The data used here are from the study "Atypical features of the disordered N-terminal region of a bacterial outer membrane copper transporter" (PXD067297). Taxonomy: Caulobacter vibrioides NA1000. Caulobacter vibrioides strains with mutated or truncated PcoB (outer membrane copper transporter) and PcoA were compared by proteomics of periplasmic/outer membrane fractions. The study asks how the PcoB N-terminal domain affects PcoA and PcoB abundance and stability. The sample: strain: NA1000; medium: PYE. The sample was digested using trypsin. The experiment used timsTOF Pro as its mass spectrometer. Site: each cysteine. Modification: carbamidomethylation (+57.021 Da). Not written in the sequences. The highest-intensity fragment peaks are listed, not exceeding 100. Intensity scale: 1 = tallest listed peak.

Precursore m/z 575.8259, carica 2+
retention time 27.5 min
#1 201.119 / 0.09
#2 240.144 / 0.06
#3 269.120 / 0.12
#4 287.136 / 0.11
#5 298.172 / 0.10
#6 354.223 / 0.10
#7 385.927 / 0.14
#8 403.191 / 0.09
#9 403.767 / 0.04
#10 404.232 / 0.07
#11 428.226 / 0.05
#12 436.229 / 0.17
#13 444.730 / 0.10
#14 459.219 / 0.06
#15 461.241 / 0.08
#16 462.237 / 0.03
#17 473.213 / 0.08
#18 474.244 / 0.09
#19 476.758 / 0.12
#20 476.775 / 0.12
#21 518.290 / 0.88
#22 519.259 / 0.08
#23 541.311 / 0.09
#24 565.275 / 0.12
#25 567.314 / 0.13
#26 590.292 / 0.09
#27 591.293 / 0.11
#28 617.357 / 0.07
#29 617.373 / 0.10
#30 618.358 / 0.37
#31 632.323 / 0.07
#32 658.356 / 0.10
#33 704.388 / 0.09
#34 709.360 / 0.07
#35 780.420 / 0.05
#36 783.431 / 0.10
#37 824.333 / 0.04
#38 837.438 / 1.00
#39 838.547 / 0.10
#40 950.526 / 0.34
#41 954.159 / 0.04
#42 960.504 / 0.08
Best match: TVIGYVGAAATK
ID confidence: 0.90
Chemical formula: C52H87N13O16
Precursor mass error: -1.8 ppm
Intensity explained: 43%
Protein match: Transport permease protein (CCNA_03482, A0A0H3CBP8)
Measured neutral mass: 1149.637 Da
Peptide ends: one end was not made by the enzyme
Peaks accounted for: {"518.29": "y6", "617.36": "y7", "780.42": "y8", "837.44": "y9", "950.53": "y10", "201.12": "b2", "567.31": "p-NH3^2"}